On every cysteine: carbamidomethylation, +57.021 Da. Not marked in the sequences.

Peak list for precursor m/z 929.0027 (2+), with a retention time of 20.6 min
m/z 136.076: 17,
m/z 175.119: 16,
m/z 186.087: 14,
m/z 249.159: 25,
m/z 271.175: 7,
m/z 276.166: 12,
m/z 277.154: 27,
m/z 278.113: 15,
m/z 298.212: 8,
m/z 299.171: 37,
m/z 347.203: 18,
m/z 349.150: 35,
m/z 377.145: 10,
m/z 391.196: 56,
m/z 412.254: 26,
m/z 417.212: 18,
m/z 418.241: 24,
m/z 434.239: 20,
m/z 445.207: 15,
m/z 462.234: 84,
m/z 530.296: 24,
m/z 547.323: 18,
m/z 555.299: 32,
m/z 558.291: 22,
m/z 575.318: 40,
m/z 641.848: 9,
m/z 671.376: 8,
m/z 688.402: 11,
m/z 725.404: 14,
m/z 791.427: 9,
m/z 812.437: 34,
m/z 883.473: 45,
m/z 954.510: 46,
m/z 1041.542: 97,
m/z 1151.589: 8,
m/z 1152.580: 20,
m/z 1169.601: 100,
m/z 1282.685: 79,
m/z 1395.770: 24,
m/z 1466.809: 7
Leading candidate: IYNALLQSAASK[Acetyl]HAATR
Confidence: 99%
Alternatives: none close
Elemental formula: C81H133N25O25
Theoretical neutral mass: 1855.9904 Da
Intensity explained: 95%
Bonds covered: 15 of 16
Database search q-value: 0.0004
Measured neutral mass: 1855.991 Da
Order not fixed by the main ion series: I1-Y2
Ion assignments: 136.076 imm. Y, 175.119 y1, 186.087 int(NA), 249.159 a2, 276.166 y2, 277.154 b2, 278.113 int(YN), 298.212 int(ALL), 299.171 int(NAL), 347.203 y3, 349.150 int(YNA), 391.196 b3, 412.254 int(NALL), 418.241 y4, 434.239 a4, 445.207 b4-NH3, 462.234 b4, 547.323 a5, 555.299 y5, 558.291 b5-NH3, 575.318 b5, 641.848 y12++, 671.376 b6-NH3, 688.402 b6, 725.404 y6, 791.427 b15++, 812.437 y7, 883.473 y8, 954.510 y9, 1041.542 y10, 1151.589 y11-H2O, 1152.580 y11-NH3, 1169.601 y11, 1282.685 y12, 1395.770 y13, 1466.809 y14

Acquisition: The sample derives from Streptomyces coelicolor. Conditions of this sample: strain: M145; material: mycelium cells; medium: TSB with 50 mM glucose; time: log phase, 2 days. enzyme=trypsin. Tandem mass spectra were obtained on Q Exactive HF-X by means of HCD fragmentation.